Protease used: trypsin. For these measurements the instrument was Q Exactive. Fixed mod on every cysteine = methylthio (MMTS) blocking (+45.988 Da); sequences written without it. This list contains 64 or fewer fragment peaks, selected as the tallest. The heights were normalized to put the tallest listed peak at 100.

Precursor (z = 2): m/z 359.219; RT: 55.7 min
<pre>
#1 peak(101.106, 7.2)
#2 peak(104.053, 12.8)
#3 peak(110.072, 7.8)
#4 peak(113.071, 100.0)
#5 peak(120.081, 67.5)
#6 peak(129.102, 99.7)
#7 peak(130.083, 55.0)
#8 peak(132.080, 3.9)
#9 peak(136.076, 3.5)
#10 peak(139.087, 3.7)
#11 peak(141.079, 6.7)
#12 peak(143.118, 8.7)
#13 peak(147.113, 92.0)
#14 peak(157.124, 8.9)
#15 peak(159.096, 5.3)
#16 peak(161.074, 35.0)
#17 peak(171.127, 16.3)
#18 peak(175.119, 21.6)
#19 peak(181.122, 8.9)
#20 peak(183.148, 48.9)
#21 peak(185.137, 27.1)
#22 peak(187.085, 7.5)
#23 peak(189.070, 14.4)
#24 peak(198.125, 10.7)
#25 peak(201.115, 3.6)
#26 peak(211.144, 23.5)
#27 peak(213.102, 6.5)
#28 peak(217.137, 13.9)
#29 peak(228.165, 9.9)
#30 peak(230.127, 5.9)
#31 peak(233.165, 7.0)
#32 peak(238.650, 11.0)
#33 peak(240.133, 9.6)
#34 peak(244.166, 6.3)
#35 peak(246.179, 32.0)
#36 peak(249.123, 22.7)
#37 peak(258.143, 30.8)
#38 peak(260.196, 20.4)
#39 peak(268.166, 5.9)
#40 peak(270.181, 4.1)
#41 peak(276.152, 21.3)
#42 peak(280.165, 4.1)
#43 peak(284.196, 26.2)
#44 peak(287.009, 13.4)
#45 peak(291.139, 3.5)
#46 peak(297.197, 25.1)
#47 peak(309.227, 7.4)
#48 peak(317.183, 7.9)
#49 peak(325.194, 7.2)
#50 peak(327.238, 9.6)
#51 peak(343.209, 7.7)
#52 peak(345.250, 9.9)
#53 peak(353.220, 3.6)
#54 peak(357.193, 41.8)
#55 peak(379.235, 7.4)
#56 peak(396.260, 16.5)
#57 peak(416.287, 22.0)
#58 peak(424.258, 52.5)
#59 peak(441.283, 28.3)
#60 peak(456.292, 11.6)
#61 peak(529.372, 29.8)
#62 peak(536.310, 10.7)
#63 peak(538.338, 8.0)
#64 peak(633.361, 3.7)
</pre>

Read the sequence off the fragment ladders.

The 2+ precursor ion, m/z 359.219, has neutral mass 716.423 Da.

From the C-terminus, the y series, with water plus one proton (19.018) as its origin:
y1 147.113: +128.095 = K
y2 246.179: +99.066 = V
y3 345.250: +99.071 = V
y4 416.287: +71.037 = A
y5 529.372: +113.085 = L/I
What remains between the final y ion and the whole peptide (MH+)? 188.06 = a gap, perhaps G + M

Together the steps give [188.06 Da]LAVVK, with each open stretch written as its mass. Read L as L or I.

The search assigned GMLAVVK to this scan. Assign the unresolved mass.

Gap 188.06 -> GM (188.062)
Calculated mass 716.425 Da; observed 716.423 Da.

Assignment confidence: very strong
What each peak is: 101.11 is imm. K, 104.05 is imm. M, 129.10 is y1-18, 147.11 is y1, 161.07 is a2, 189.07 is b2, 246.18 is y2, 327.24 is y3-18, 345.25 is y3, 416.29 is y4, 529.37 is y5